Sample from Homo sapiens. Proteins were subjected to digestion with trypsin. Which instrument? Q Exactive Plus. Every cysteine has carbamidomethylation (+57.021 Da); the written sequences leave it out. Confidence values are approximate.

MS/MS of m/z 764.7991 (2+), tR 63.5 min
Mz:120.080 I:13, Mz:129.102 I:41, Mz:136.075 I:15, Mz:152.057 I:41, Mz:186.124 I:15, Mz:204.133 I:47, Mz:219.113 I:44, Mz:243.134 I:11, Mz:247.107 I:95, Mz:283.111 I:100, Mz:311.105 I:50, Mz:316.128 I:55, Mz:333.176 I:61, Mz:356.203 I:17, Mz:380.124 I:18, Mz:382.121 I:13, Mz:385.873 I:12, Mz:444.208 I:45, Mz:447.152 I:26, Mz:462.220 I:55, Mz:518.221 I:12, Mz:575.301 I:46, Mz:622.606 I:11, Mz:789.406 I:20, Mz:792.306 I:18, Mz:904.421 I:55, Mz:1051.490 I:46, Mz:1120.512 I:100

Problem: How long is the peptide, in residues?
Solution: It contains 12 residues.

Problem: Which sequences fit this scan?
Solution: {"M[Oxidation]YS[Phospho]FDDVLEEGK": "very high, 99%"}

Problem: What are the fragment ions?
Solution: 204.13 is y(2); 333.18 is y(3); 462.22 is y(4); 575.30 is y(5); 904.42 is y(8); 1051.49 is y(9); 311.11 is b(2); 129.10 is y(1)-H2O; 186.12 is y(2)-H2O; 444.21 is y(4)-H2O; 1120.51 is y(10)-H3PO4; 247.11 is b(2)-CH4SO; 380.12 is b(3)-H3PO4; 283.11 is a(2); 243.13 is int LE; 120.08 is imm(F); 136.08 is imm(Y)

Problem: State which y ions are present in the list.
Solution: y2, y3, y4, y5, y8 and y9.

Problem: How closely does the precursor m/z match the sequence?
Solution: Taking 764.7993 as the calculated m/z, the error equals -0.3 ppm.